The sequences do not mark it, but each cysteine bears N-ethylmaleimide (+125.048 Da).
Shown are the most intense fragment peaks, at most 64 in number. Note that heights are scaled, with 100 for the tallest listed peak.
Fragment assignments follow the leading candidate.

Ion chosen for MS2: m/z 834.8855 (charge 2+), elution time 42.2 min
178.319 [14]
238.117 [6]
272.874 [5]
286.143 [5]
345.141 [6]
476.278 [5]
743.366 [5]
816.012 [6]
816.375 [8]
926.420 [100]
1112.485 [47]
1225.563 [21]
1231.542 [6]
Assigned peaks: 926.420 y8, 1112.485 y10 +GE, 1225.563 y11 +L, 743.366 b7, 345.141 internal-SQE
Peptide matches:
- VSQELGEPPNACGSR (0.60)
Precursor neutral mass: 1667.756 Da

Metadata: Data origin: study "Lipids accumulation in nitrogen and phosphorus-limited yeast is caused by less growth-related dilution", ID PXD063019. Species in the dataset: Yarrowia lipolytica and Rhodotorula toruloides. The sample: strain: IFO0880; material: cells; method: label-free data-dependent acquisition, Orbitrap Fusion Lumos. Cleavage enzyme: trypsin. Fragmented using HCD.